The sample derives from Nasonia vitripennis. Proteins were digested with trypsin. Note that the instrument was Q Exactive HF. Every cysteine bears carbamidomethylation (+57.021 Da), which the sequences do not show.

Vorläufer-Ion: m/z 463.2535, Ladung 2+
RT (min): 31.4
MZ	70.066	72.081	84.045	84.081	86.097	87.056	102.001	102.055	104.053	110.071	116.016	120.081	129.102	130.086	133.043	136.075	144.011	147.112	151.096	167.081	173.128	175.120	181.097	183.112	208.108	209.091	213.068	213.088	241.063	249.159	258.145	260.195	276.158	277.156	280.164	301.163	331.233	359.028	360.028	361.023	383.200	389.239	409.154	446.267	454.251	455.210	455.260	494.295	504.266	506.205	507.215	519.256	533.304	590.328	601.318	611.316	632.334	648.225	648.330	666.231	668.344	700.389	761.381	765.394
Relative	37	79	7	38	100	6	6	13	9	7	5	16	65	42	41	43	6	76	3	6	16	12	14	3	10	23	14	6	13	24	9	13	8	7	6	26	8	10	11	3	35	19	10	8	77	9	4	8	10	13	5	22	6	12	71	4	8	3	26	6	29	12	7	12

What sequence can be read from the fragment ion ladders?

The neutral mass is 924.492 Da for the 2+ precursor at m/z 463.2535.

y series, read from the C-terminus, starting from water plus a proton (19.018):
y1 147.112: +128.094 = K
y2 276.158: +129.046 = E
y3 389.239: +113.081 = L/I
y4 504.266: +115.027 = D
y5 601.318: +97.052 = P
y6 700.389: +99.071 = V
From the last y ion to the whole peptide (MH+): 225.11 = possibly P + Q

So far the sequence reads {225.11}VPDLEK, with masses in place of the unread parts. Leu and Ile weigh the same, so both are written L.

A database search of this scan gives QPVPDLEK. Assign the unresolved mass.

Gap 225.11 -> QP (225.111)
Total: 924.492 Da calculated, 924.492 Da from the precursor.

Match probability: 0.99
Peak assignments: 70.066 (imm(P)); 72.081 (imm(V)); 84.045 (imm(E-18)); 84.081 (imm(K-17)); 86.097 (imm(L/I)); 102.055 (imm(E)); 129.102 (y_1-18); 130.086 (y_1-17); 147.112 (y_1); 208.108 (b_2-18); 209.091 (b_2-17); 213.088 (int. PD); 258.145 (y_2-18); 276.158 (y_2); 301.163 (y_5(2+)); 389.239 (y_3); 454.251 (precursor-18(2+)); 455.210 (int. PDLE); 504.266 (y_4); 519.256 (b_5-18); 601.318 (y_5); 632.334 (b_6-18); 700.389 (y_6); 761.381 (b_7-18)